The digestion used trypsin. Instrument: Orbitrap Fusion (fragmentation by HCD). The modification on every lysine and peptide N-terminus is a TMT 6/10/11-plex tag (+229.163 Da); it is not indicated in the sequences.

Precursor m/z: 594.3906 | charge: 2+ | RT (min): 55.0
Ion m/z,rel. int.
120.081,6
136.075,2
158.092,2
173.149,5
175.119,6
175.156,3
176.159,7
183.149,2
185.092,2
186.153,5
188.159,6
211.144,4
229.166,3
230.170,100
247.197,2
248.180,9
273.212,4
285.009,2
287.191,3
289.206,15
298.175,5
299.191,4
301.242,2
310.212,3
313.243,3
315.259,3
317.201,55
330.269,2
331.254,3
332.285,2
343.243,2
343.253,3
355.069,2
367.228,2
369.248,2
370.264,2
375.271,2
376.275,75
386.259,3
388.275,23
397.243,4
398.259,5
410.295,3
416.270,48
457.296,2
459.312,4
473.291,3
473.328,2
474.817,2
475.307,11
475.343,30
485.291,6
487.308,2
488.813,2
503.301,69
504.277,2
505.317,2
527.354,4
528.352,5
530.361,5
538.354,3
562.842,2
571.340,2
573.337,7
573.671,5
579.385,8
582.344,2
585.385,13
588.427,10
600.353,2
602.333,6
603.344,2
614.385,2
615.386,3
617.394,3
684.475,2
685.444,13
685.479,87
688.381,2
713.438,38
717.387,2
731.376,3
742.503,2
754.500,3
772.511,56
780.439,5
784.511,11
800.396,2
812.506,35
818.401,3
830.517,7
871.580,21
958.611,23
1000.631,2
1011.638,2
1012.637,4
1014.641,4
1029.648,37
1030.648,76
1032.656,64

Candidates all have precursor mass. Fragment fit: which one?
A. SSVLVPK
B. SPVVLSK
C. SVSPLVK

(C)
Totals of matched b and y ions: 8 for A, 4 for B and 13 for C.

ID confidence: near certain
Fragment ions: 376.28 is y1 | 475.34 is y2 | 588.43 is y3 | 685.48 is y4 | 343.24 is y4++ | 772.51 is y5 | 871.58 is y6 | 317.20 is b1 | 416.27 is b2 | 503.30 is b3 | 600.35 is b4 | 713.44 is b5 | 812.51 is b6 | 754.50 is y5-H2O | 398.26 is b2-H2O | 485.29 is b3-H2O | 582.34 is b4-H2O | 289.21 is a1 | 388.28 is a2 | 475.31 is a3 | 685.44 is a5 | 784.51 is a6 | 585.39 is precursor-H2O++ | 183.15 is int(PL-CO) | 185.09 is int(SP) | 211.14 is int(PL) | 298.18 is int(SPL) | 310.21 is int(PLV) | 397.24 is int(VSPL) | 230.17 is intact tag